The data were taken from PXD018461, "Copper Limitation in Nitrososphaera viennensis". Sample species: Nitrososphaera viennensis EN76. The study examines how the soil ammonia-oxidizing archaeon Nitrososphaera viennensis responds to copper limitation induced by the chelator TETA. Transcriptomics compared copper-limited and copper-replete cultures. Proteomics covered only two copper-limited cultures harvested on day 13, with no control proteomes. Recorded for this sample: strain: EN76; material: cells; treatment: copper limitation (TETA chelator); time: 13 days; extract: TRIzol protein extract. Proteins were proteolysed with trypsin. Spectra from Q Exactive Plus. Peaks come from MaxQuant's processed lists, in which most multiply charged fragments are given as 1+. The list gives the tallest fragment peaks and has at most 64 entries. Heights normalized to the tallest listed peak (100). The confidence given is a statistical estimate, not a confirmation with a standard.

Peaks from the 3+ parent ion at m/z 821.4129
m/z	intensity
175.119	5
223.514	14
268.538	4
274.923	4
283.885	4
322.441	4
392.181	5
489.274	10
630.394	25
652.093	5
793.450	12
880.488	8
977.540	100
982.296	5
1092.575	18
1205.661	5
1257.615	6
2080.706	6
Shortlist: {"LADAGFGFESVYIDPSYSAAILR": "90%"}
Mods: none | Molecular formula: C114H168N26O35 | Theoretical neutral mass: 2461.2165 Da | Mass error: +0.1 ppm | Share of listed intensity explained: 78% | Protein: DUF541 domain-containing protein (NVIE_006880, A0A060HH59) | Observed mass: 2461.217 Da | Order taken from the database: L1-Y12, S18-L22
Annotation: 175.119 y1; 630.394 y6; 793.450 y7; 880.488 y8; 977.540 y9; 489.274 y9^2; 1092.575 y10; 1205.661 y11; 392.181 YID internal